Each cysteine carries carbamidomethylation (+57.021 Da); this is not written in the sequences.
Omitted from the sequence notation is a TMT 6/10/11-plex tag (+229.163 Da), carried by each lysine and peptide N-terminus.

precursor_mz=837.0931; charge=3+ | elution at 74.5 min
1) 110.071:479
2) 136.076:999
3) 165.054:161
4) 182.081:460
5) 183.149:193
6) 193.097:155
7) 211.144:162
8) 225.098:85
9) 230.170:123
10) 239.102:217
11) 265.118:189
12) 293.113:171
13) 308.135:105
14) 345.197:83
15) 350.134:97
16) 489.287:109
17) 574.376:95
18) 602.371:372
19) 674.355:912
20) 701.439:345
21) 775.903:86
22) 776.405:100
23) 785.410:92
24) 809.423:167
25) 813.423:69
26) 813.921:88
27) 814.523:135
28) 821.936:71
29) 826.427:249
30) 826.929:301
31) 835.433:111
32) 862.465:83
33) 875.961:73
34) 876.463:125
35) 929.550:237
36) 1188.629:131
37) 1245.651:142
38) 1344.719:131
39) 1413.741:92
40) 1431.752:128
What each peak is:
182.081,y1
239.102,y2
489.287,b3
602.371,b4
701.439,b5
814.523,b6
929.550,b7
1188.629,b10
1245.651,b11
1344.719,b12
1431.752,b13
835.433,b15(2+)
350.134,y3-H2O
1413.741,b13-H2O
775.903,b14-H2O(2+)
826.427,b15-H2O(2+)
875.961,b16-H2O(2+)
574.376,a4
183.149,int. PI-CO
211.144,int. PI
225.098,int. SH
265.118,int. YE-CO
293.113,int. YE
110.071,Imm-H
136.076,Imm-Y
230.170,cleaved tag
776.405,b14-H2O(2+) iso1
826.929,b15-H2O(2+) iso1
876.463,b16-H2O(2+) iso1
Ranked matches:
* TTGIVLDSGDGVSHTVPIYEGY - 99%
Mass error: -0.5 ppm
Matched intensity: 76%
Neutral mass: 2508.257 Da
Termini: one end was not made by the enzyme
Order not shown by the fragments: T1-G3, S8-D10, H14-T15, V16-E20

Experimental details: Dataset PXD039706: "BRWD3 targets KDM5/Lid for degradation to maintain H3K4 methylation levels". The sample comes from Drosophila melanogaster. The digest was prepared with trypsin. Fragment spectra were generated by HCD and measured on Orbitrap Fusion.